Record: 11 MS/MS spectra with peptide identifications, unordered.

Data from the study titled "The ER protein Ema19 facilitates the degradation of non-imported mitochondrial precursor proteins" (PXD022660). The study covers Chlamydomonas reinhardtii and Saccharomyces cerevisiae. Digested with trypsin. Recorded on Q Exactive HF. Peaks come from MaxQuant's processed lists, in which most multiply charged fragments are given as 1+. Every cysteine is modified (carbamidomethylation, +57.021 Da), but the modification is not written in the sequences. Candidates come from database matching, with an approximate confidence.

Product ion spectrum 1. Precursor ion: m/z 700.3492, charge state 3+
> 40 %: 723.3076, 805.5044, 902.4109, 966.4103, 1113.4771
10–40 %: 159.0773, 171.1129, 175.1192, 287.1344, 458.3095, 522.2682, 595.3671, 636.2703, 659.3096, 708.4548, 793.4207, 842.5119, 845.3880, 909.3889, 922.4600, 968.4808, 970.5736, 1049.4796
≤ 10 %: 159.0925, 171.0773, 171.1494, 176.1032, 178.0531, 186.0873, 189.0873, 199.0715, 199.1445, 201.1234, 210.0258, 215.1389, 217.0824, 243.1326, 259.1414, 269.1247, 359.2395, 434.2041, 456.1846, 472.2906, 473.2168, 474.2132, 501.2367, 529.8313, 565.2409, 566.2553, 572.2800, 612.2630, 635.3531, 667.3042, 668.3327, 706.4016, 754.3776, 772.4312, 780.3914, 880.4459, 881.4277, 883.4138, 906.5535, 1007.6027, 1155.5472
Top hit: ESTDDNKTSNTTPLHVLAR, probability 0.99
PTMs: none
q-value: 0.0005
Protein match: Protein arginine N-methyltransferase 2 (RMT2, Q03305)
Position in protein: 59-77
Species: Saccharomyces cerevisiae
Measured neutral mass: 2098.026 Da
Peak identities:
ion	m/z
y7	805.5044
y5	595.3671
y1	175.1192
y4	458.3095
y6	708.4548
y8	906.5535
y3	359.2395
a2	189.0873
b2-H2O	199.0715
y9	1007.6027
b2	217.0824

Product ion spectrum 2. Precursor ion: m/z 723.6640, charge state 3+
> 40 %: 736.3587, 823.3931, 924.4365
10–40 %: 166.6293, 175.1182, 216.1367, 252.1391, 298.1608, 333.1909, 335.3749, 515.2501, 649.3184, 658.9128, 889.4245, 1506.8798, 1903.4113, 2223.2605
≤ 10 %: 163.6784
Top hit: SKANNSQESNNATSSTSQGTR, probability 0.90
PTMs: none
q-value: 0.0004
Protein match: Transcriptional regulatory protein UME6 (UME6, P39001)
Position in protein: 746-766
Species: Saccharomyces cerevisiae
Measured neutral mass: 2167.970 Da
Peak identities:
ion	m/z
y8	823.3931
y9	924.4365
y7	736.3587
b2	216.1367
y6	649.3184
y3	333.1909
b5	515.2501
y1	175.1182

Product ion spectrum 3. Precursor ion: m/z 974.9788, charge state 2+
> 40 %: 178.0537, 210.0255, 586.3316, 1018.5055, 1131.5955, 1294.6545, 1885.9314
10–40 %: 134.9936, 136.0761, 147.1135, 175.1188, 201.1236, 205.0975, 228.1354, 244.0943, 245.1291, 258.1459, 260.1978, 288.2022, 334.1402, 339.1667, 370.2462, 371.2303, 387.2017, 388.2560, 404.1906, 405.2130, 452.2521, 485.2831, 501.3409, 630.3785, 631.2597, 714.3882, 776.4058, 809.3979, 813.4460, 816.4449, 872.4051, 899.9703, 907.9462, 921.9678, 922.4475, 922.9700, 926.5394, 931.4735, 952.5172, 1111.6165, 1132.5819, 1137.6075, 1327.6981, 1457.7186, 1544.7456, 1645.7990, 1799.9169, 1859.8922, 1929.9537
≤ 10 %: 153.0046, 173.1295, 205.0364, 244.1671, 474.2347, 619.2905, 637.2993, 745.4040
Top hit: FGVTSYYLSDADEIQIK, probability 0.99
PTMs: none
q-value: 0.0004
Protein match: Glutamate synthase [NADH] (GLT1, Q12680)
Position in protein: 998-1014
Species: Saccharomyces cerevisiae
Measured neutral mass: 1947.943 Da
Peak identities:
ion	m/z
b9	1018.5055
y11	1294.6545
y10	1131.5955
y12	1457.7186
y13	1544.7456
b8	931.4735
y7	816.4449
b2	205.0975
y14	1645.7990
y3	388.2560
internal GVT	258.1459
Imm-Y	136.0761
y4	501.3409
y5	630.3785
y1	147.1135
y3-NH3	371.2303
y3-H2O	370.2462
y2	260.1978
b4	405.2130
b4-H2O	387.2017
b5-H2O	474.2347
y6	745.4040
b6-H2O	637.2993

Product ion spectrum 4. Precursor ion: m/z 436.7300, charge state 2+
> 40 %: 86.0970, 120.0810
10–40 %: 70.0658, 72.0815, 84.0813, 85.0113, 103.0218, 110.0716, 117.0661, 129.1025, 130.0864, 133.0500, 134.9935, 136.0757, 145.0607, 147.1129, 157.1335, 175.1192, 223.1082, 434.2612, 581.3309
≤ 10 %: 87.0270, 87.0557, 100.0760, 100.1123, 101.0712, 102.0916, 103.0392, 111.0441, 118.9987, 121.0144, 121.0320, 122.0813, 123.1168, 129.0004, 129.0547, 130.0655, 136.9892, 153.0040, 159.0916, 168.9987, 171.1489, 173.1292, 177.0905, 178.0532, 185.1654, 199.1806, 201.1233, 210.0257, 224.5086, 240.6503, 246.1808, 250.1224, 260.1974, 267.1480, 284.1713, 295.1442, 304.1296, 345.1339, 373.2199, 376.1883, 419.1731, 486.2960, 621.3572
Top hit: SGFFSSLK, probability 0.99
PTMs: none
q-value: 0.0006
Protein match: Protein PAR32 (PAR32, Q12515)
Position in protein: 284-291
Species: Saccharomyces cerevisiae
Measured neutral mass: 871.445 Da
Peak identities:
ion	m/z
Imm-F	120.0810
Imm-L/I	86.0970
y1-H2O	129.1025
y1	147.1129
y5	581.3309
Imm-K-NH3	84.0813
y4	434.2612
b2	145.0607
a2	117.0661
y1-NH3	130.0864
y2	260.1974

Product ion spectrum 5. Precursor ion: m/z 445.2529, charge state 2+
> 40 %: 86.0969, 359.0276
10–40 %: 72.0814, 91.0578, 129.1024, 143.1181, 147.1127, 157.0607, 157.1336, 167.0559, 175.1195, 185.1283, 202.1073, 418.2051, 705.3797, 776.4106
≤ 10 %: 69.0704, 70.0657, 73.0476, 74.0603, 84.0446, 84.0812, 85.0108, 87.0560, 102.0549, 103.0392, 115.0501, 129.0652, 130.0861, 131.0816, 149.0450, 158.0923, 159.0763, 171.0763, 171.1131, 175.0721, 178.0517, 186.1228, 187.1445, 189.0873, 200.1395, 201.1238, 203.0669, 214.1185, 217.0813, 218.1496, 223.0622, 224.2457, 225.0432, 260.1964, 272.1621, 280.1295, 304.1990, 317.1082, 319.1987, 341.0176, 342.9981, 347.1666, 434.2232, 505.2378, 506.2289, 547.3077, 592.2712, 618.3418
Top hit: IASALDTAK, probability 0.99
PTMs: none
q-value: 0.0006
Protein match: AP-3 complex subunit beta (APL6, P46682)
Position in protein: 8-16
Species: Saccharomyces cerevisiae
Measured neutral mass: 888.491 Da
Peak identities:
ion	m/z
Imm-L/I	86.0969
a2	157.1336
b2	185.1283
y7	705.3797
y1-H2O	129.1024
y8	776.4106
y1	147.1127
Imm-K-NH3	84.0812
y3	319.1987
y1-NH3	130.0861
y5	547.3077
y4	434.2232
y2	218.1496
b3	272.1621
y6	618.3418
y2-NH3	201.1238
y2-H2O	200.1395
Imm-T	74.0603

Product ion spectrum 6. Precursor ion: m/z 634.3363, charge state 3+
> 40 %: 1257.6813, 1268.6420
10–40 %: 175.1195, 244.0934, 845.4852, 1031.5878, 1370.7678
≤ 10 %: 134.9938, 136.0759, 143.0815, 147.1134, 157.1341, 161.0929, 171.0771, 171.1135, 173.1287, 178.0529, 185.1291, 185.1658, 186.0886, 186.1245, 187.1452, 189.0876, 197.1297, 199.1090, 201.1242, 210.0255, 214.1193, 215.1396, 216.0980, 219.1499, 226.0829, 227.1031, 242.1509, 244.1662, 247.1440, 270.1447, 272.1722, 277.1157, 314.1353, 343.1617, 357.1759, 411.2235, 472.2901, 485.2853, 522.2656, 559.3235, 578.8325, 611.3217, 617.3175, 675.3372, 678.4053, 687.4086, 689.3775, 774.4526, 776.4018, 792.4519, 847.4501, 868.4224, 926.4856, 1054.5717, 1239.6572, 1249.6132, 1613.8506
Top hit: STVNEIPESVASKSPSLR, probability 0.99
PTMs: none
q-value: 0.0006
Protein match: Large ribosomal subunit protein mL44 (MRPL3, P36516)
Position in protein: 82-99
Species: Saccharomyces cerevisiae
Measured neutral mass: 1899.987 Da
Peak identities:
ion	m/z
y12	1257.6813
y8	845.4852
y1	175.1195
y10	1031.5878
y13	1370.7678
internal NE	244.0934
y7	774.4526
b3-H2O	270.1447
b2	189.0876
y5	559.3235
internal TV-CO	173.1287
internal NEI	357.1759
internal VNE	343.1617
internal TV	201.1242
y15	1613.8506
b2-H2O	171.0771
internal VN	214.1193
y4	472.2901
internal PE	227.1031
a2	161.0929
internal NE-CO	216.0980
internal PES	314.1353
internal VN-CO	186.1245
internal PE-CO	199.1090
internal NE-H2O	226.0829
y6	687.4086
internal VA	171.1135

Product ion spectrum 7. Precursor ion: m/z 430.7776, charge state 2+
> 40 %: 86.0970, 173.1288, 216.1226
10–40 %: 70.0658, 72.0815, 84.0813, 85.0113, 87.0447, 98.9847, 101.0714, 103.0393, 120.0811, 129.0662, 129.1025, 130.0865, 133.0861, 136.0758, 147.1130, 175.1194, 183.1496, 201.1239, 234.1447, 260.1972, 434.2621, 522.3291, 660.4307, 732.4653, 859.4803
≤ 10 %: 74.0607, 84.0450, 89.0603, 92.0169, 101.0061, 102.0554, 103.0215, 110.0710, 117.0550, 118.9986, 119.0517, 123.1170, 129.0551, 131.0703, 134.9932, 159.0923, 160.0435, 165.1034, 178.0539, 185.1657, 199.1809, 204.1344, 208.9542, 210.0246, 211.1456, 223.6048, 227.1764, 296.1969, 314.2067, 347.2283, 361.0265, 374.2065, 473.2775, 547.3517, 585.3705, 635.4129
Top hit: TVLISLSK, probability 0.99
PTMs: none
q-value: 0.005
Protein match: DNA ligase 1 (CDC9, P04819)
Position in protein: 318-325
Species: Saccharomyces cerevisiae
Measured neutral mass: 859.541 Da
Peak identities:
ion	m/z
a2	173.1288
Imm-L/I	86.0970
y1-H2O	129.1025
b2	201.1239
Imm-V	72.0815
y6	660.4307
y1	147.1130
Imm-K-NH3	84.0813
y4	434.2621
y2	234.1447
y1-NH3	130.0865
b3	314.2067
a1	74.0607
y5	547.3517
b3-H2O	296.1969
y3	347.2283

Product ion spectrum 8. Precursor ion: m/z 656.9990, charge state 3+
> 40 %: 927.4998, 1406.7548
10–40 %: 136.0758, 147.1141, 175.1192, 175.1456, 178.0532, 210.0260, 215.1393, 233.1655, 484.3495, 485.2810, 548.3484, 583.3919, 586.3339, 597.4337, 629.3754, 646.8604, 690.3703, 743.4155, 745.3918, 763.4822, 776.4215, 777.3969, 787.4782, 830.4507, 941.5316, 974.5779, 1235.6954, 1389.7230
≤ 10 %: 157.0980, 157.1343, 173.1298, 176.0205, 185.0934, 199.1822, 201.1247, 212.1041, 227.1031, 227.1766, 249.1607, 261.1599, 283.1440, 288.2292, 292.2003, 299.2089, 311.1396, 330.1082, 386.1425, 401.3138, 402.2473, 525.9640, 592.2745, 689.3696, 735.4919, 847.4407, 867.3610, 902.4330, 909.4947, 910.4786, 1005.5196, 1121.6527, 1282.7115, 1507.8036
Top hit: FLMDGTTYLPSNGGIVQR, probability 0.90
PTMs: none
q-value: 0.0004
Protein match: Glutamate synthase [NADH] (GLT1, Q12680)
Position in protein: 2116-2133
Species: Saccharomyces cerevisiae
Measured neutral mass: 1967.975 Da
Peak identities:
ion	m/z
y9	927.4998
y8	830.4507
Imm-Y	136.0758
y1	175.1192
y7	743.4155
y6	629.3754
a2	233.1655
b2	261.1599
y9-H2O	909.4947
y9-NH3	910.4786
y3	402.2473

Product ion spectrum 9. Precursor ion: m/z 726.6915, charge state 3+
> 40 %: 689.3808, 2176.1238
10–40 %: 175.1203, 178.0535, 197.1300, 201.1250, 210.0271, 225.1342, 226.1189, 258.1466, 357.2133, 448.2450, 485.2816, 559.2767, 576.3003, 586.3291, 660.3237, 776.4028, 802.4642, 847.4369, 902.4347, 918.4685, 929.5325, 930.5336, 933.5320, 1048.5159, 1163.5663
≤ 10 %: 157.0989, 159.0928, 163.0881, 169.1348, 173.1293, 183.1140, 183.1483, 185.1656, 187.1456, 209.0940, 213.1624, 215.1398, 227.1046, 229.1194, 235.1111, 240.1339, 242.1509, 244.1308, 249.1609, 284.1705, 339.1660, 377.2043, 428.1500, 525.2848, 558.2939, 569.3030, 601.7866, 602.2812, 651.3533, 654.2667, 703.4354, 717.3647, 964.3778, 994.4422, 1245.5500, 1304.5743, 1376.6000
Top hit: DKITSDNQLDDMILQATEK, probability 0.99
PTMs: none
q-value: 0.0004
Protein match: Large ribosomal subunit protein mL50 (MRPL13, Q02204)
Position in protein: 121-139
Species: Saccharomyces cerevisiae
Measured neutral mass: 2177.053 Da
Peak identities:
ion	m/z
y6	689.3808
y10	1163.5663
y7	802.4642
y9	1048.5159
b8	902.4347
y5	576.3003
b6	660.3237
b2-H2O	226.1189
y4	448.2450
b3	357.2133
y5-NH3	559.2767
y2-H2O	258.1466
y3	377.2043
b11	1245.5500
b2	244.1308
b2-NH3	227.1046
y5-H2O	558.2939
b12	1376.6000

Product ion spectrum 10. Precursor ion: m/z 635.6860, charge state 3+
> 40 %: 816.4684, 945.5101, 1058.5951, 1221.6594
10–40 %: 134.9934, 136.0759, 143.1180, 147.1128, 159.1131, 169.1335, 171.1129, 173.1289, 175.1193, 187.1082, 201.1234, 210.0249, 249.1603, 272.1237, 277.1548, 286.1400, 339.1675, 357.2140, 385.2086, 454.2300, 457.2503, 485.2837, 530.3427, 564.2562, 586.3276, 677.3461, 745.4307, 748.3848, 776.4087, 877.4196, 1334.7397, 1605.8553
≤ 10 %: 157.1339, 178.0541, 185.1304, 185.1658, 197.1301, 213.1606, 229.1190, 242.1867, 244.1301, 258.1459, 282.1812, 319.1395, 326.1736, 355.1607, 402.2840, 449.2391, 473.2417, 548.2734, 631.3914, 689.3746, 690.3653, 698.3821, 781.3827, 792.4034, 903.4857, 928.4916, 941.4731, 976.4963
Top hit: VSIGDVIYIEANTGAVKR, probability 0.99
PTMs: none
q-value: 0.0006
Protein match: RuvB-like protein 1 (RVB1, Q03940)
Position in protein: 194-211
Species: Saccharomyces cerevisiae
Measured neutral mass: 1904.036 Da
Peak identities:
ion	m/z
y11	1221.6594
y9	945.5101
y10	1058.5951
y8	816.4684
y12	1334.7397
Imm-Y	136.0759
y1	175.1193
b2	187.1082
y7	745.4307
internal GDV	272.1237
internal IY-CO	249.1603
a2	159.1131
internal SI-CO	173.1289
y15	1605.8553
internal IGDV	385.2086
internal IY	277.1548
b5-H2O	454.2300
b4	357.2140
internal SI	201.1234
internal IGD	286.1400
internal IG-CO	143.1180
y5	530.3427
internal IG	171.1129
y6	631.3914
internal SIG	258.1459
b3-H2O	282.1812
y9-NH3	928.4916
y17^2	903.4857
internal VI	213.1606
y3	402.2840
internal VI-CO	185.1658

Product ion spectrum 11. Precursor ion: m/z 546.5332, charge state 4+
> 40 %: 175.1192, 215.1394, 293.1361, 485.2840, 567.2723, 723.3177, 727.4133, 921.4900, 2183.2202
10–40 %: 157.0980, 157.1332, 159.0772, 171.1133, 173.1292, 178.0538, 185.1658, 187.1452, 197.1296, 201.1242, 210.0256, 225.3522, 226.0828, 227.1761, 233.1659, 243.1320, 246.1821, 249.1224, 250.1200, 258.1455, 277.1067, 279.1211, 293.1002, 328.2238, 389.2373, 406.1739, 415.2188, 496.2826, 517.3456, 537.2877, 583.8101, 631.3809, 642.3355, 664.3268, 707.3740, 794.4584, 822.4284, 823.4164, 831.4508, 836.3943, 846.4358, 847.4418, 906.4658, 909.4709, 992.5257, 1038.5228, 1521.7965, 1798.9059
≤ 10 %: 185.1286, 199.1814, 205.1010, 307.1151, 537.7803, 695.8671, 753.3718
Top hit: AAIENYNQLKEDYNTLKR, probability 0.90
PTMs: none
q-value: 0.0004
Protein match: Rab guanine nucleotide exchange factor SEC2 (SEC2, P17065)
Position in protein: 47-64
Species: Saccharomyces cerevisiae
Measured neutral mass: 2182.104 Da
Peak identities:
ion	m/z
y1	175.1192
y12	1521.7965
y8	1038.5228
y14	1798.9059
y7	909.4709
y4	517.3456
y5	631.3809
y9^2	583.8101
y6	794.4584
y11-NH3^2	695.8671